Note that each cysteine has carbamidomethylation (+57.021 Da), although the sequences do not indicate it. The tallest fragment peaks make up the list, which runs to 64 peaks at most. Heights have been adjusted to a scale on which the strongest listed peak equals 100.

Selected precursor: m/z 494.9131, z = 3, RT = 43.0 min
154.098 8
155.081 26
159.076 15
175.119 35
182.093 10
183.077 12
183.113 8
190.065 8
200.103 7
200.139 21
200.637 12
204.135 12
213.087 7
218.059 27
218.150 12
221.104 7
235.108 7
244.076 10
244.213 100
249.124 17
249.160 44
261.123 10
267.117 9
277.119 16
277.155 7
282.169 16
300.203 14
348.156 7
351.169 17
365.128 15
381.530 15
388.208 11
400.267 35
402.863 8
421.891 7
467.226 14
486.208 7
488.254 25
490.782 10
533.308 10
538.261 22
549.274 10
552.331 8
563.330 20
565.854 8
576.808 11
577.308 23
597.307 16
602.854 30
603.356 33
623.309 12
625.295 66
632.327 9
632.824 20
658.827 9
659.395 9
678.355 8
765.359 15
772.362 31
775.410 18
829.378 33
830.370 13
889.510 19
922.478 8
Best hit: YLHM(+15.99)FPDYPKR [99%]
Mods: oxidation on M4
Error: +3.3 ppm
Cleavages seen: 7 of 10
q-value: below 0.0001
Organism: Entamoeba histolytica
Measured neutral mass: 1481.717 Da
Residues whose order the peaks leave open: Y1-L2, H3-M4, P9-K10
Peak annotations: a2 = 249.160, y3 = 400.267, y1 = 175.119, y4 = 563.330, y6 = 775.410, y4++ = 282.169, y3++ = 200.637, y6++ = 388.208, y9+++ = 402.863, y7 = 922.478, y5 = 678.355, b2 = 277.155

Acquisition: This one is from Entamoeba histolytica HM-1:IMSS. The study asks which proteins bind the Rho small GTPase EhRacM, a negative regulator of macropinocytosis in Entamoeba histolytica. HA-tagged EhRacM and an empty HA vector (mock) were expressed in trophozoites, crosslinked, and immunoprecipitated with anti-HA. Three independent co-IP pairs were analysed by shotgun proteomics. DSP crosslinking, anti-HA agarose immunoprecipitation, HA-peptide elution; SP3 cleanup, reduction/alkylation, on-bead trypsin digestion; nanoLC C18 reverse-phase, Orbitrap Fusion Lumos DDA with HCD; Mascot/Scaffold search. Conditions of this sample: strain: HM-1:IMSS; material: trophozoites; genotype: HA-EhRacM overexpression; treatment: DSP crosslinking; medium: BIS medium; extract: anti-HA co-immunoprecipitation eluate. Digestion: trypsin. The mass spectrometer was Orbitrap Fusion Lumos.